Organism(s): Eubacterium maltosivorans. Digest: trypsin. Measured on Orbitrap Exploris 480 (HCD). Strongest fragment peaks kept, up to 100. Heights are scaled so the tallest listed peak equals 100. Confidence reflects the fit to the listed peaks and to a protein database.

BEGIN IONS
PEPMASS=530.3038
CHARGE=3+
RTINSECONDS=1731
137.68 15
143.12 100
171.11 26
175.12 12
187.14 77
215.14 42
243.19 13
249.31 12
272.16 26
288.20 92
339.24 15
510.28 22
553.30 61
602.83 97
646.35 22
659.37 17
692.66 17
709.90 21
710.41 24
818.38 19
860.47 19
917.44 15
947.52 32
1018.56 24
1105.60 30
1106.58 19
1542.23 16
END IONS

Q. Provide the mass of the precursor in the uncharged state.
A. Applying (m/z − 1.00728) × 3 yields 1587.890 Da.

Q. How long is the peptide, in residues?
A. 15 residues in total.

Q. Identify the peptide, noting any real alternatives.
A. GITLVSASTLDKDLR
How sure: confident, 99%
Runners-up: -

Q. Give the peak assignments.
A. 175.12 y1; 288.20 y2; 646.35 y5; 947.52 y8; 1018.56 y9; 1105.60 y10; 553.30 y10++; 602.83 y11++; 659.37 y12++; 709.90 y13++; 171.11 b2; 272.16 b3; 143.12 a2; 187.14 internal IT-CO; 215.14 internal IT